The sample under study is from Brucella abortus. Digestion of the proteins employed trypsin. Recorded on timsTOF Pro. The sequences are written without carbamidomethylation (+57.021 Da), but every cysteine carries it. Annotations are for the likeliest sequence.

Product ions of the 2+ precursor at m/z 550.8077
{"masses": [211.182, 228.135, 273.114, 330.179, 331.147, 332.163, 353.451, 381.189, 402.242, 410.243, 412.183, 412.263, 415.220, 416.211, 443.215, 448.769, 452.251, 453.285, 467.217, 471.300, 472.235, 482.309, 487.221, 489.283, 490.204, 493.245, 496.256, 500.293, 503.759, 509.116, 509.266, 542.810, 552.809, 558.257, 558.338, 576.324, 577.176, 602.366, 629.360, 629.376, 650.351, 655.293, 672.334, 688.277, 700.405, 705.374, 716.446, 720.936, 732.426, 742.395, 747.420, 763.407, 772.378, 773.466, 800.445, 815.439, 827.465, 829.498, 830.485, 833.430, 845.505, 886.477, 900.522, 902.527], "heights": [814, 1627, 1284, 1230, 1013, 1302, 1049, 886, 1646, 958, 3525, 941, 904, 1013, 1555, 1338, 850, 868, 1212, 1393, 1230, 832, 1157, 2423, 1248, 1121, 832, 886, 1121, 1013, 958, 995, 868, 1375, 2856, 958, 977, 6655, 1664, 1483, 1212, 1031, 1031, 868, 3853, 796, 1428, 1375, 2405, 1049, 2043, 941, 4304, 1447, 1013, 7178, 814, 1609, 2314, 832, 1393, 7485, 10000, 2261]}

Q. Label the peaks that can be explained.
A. {"402.242": "y_4", "558.338": "y_6 +GV", "629.376": "y_7 +A", "700.405": "y_8 +A", "815.439": "y_9 +D", "886.477": "y_10 +A", "472.235": "b_5", "228.135": "internal AGV"}

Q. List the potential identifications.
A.
  TLADAAGVGLGR (0.99)

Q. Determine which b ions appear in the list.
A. b5.

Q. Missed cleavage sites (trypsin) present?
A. Zero.

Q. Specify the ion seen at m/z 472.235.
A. Peak m/z 472.235 -> b_5: the first 5 residues (TLADA), charge 1+.